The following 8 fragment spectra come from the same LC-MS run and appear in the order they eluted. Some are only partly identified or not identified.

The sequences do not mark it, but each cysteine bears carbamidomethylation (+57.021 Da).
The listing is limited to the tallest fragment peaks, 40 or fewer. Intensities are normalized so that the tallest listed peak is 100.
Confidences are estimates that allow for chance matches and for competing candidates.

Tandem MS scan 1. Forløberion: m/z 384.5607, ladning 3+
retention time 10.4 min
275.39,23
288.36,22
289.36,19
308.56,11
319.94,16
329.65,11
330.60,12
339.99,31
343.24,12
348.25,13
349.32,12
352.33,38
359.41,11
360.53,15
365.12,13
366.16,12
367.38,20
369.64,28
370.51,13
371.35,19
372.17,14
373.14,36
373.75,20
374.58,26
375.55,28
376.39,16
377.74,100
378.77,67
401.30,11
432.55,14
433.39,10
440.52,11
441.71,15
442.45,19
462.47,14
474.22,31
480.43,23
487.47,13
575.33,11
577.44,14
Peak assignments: [(288.36, "y5++"), (339.99, "b6++"), (367.38, "b3"), (432.55, "b8++"), (474.22, "y4"), (575.33, "y5"), (577.44, "b5")]
Match: IRPPITNANR
Certainty: confident
PTMs: none

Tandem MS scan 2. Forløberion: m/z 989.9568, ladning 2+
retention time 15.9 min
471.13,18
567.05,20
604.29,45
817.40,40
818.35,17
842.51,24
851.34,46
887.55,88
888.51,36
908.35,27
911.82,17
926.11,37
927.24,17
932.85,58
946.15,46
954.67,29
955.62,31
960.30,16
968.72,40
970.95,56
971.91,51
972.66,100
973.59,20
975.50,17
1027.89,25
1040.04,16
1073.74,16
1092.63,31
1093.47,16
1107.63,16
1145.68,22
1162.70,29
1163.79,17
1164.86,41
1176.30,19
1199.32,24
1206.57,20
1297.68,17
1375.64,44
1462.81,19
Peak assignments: [(604.29, "y6"), (817.40, "b7"), (818.35, "b7 isotope"), (851.34, "y16++"), (887.55, "y9"), (888.51, "y9 isotope"), (932.85, "y17++"), (1092.63, "b9"), (1093.47, "b9 isotope"), (1145.68, "y11-NH3"), (1162.70, "y11"), (1163.79, "y11 isotope"), (1375.64, "b12"), (1462.81, "y14")]
Match: DYHTGQDFKPADVGATEK
Certainty: probable
PTMs: none

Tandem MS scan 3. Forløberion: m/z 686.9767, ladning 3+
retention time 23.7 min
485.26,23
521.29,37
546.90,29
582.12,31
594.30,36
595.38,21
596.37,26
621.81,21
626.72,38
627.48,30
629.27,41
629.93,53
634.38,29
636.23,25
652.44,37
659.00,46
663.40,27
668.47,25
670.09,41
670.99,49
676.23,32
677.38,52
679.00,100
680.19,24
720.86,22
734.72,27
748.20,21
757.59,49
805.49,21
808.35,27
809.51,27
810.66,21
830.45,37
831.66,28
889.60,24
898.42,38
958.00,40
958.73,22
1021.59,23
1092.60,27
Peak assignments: [(594.30, "y5"), (626.72, "b11++"), (676.23, "b6"), (808.35, "y7")]
Match: VDSVFQQSEACDVCSVTK
Certainty: possible

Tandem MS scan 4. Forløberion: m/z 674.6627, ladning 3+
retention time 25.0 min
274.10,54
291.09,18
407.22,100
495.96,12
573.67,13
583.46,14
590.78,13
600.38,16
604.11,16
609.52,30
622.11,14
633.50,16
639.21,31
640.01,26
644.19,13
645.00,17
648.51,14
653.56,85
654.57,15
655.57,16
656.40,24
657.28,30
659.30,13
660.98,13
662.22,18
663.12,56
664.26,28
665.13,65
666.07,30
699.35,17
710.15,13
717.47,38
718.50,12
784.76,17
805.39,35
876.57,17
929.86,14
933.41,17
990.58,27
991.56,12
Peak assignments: [(274.10, "b3"), (495.96, "y9++"), (573.67, "b11++"), (600.38, "b12-H2O++"), (604.11, "b6"), (609.52, "b12++"), (653.56, "y12++"), (659.30, "y6-NH3"), (665.13, "b13-H2O++"), (699.35, "b7-H2O"), (710.15, "y13++"), (717.47, "b7"), (718.50, "b7 isotope"), (805.39, "y7"), (876.57, "y8"), (933.41, "b9"), (990.58, "y9"), (991.56, "y9 isotope")]
Match: TATCVAITDVNAEDEATLK
Certainty: probable
PTMs: only the fixed ones

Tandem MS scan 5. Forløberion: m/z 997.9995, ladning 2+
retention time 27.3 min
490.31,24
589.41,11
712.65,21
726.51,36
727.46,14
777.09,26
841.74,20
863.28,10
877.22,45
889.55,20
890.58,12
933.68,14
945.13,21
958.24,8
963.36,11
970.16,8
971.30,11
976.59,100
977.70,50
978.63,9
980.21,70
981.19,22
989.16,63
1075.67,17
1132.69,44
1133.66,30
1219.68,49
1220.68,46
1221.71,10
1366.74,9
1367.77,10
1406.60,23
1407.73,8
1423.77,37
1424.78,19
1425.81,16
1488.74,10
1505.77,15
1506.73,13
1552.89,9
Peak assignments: [(490.31, "y4"), (589.41, "y5"), (712.65, "y13++"), (726.51, "y6"), (727.46, "y6 isotope"), (777.09, "y14++"), (841.74, "y15++"), (877.22, "y16++"), (889.55, "y7"), (890.58, "y7 isotope"), (933.68, "y17++"), (976.59, "y8"), (977.70, "y8 isotope"), (989.16, "precursor-H2O++"), (1075.67, "y9"), (1132.69, "y10"), (1133.66, "y10 isotope"), (1219.68, "y11"), (1220.68, "y11 isotope"), (1366.74, "y12"), (1406.60, "b13"), (1407.73, "b13 isotope"), (1423.77, "y13"), (1424.78, "y13 isotope"), (1505.77, "b14"), (1506.73, "b14 isotope"), (1552.89, "y14")]
Match: ELAEEGFSGVSYHVTTLR
Certainty: confident
PTMs: none

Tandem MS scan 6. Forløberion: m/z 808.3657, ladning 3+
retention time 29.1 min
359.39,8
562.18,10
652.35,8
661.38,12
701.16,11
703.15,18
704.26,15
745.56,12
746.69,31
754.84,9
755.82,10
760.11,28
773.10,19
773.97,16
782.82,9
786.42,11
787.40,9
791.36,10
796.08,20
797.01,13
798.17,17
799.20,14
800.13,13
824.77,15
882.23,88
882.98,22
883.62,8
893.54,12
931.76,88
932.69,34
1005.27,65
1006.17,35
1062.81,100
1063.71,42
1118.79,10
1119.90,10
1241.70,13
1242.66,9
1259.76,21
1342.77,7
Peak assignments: [(562.18, "b5"), (661.38, "b6"), (703.15, "y12++"), (746.69, "y19+++"), (760.11, "y13++"), (824.77, "y14++"), (882.23, "y15++"), (931.76, "y16++"), (1005.27, "y17++"), (1062.81, "y18++")]
Match: DALDFVDENPNADREEFEAAR
Certainty: probable
PTMs: none

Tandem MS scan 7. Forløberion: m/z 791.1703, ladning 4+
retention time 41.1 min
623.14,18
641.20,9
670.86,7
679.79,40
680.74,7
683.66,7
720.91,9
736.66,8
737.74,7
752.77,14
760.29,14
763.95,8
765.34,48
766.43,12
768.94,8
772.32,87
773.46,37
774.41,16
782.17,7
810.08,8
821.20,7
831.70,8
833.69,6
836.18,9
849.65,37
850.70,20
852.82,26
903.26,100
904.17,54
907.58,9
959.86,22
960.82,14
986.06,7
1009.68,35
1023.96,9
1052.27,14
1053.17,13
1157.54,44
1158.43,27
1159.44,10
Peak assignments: [(623.14, "y11++ or b13++"), (720.91, "b15-H2O++"), (736.66, "b8"), (772.32, "y7"), (773.46, "y7 isotope"), (849.65, "b9"), (850.70, "b9 isotope"), (852.82, "y15++"), (903.26, "b18++ or y16++"), (959.86, "b19++ or y17++"), (1023.96, "y18++"), (1052.27, "y19++"), (1157.54, "y21++")]
Match: APLAIGNVLPLGQITEGCIVCNVEAKPGDR
Certainty: probable
PTMs: only the fixed ones

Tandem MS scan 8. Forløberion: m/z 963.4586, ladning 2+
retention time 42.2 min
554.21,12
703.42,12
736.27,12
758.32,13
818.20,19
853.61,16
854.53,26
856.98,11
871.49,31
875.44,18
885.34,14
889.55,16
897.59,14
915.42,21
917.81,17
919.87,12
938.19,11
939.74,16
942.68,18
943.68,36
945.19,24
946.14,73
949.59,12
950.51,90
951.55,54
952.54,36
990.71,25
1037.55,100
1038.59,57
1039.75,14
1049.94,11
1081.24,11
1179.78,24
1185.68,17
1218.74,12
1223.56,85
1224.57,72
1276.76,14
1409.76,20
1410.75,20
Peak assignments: [(703.42, "b7"), (853.61, "y8"), (871.49, "b8-H2O"), (889.55, "b8"), (950.51, "y9"), (951.55, "y9 isotope"), (1037.55, "y10"), (1038.59, "y10 isotope"), (1223.56, "y11"), (1224.57, "y11 isotope"), (1409.76, "y12"), (1410.75, "y12 isotope")]
Match: LSSSAAWWSPGSWFGSGR
Certainty: probable
PTMs: none

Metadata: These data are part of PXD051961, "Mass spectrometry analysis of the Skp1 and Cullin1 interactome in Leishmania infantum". The sample material stems from Leishmania infantum. Promastigote NP-40 lysates (20 mg protein) immunoprecipitated with anti-myc beads, on-bead trypsin digestion, C18 StageTip desalting; EASY-nLC PicoFrit C18 65 min gradient, Orbitrap Velos DDA top20 CID; Proteome Discoverer/Sequest. Recorded for this sample: material: promastigote cells; genotype: 3xmyc-mCherry::CUL1 tagged; treatment: anti-myc pull-down, bait CUL1; extract: anti-myc immunoprecipitate, on-bead tryptic digest. Enzyme: trypsin. Instrument: LTQ Orbitrap Velos, CID. MS2 resolution: low (0.5 m/z tolerance).